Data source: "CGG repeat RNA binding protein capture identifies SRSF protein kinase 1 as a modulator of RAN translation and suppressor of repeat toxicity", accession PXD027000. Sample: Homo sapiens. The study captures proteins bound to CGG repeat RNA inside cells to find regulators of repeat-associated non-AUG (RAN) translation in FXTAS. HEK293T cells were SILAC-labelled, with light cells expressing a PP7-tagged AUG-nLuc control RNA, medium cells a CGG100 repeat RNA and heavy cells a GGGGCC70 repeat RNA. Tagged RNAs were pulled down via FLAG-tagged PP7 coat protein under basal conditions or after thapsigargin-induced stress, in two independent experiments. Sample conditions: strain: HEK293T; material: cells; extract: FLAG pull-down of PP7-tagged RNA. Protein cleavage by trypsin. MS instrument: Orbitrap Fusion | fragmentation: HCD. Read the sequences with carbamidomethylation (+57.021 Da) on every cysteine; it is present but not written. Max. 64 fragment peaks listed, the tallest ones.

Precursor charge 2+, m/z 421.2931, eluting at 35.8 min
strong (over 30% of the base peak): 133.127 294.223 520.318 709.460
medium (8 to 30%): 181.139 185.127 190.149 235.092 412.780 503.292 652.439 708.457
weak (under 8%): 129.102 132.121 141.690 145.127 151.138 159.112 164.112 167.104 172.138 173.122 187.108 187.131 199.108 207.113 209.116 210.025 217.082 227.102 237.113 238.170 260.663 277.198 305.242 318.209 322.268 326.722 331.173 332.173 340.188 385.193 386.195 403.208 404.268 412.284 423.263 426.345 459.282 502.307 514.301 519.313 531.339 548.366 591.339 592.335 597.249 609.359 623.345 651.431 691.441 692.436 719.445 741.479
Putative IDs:
- K[+4.0251]GK[+4.0251]PELR[+6.0201] (0.99)
PTMs: a SILAC label on K1, a SILAC label on K3 and a heavy SILAC label on R7
Formula: C30[13C]6H58[2H]8N12O10
Mass error: -1.4 ppm
Explained intensity: 65%
Bonds covered: 6 of 6
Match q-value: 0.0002
From protein: Large ribosomal subunit protein uL14 (RPL23, P62829)
Taxon: Homo sapiens
Neutral mass: 840.572 Da
Order not shown by the fragments: none
Fragment assignments: 520.318 is y4 | 709.460 is y6 | 294.223 is y2 | 652.439 is y5 | 181.139 is y1 | 412.780 is precursor-NH3²⁺ | 190.149 is b2 | 503.292 is y4-NH3 | 326.722 is y5²⁺ | 227.102 is int. PE | 692.436 is y6-NH3 | 322.268 is b3 | 260.663 is y4²⁺ | 412.284 is precursor-H2O²⁺ | 173.122 is b2-NH3 | 277.198 is y2-NH3 | 548.366 is b5 | 172.138 is b2-H2O | 502.307 is y4-H2O | 423.263 is y3 | 305.242 is b3-NH3 | 340.188 is int. PEL | 199.108 is int. PE-CO | 164.112 is y1-NH3 | 318.209 is y5-NH3²⁺ | 531.339 is b5-NH3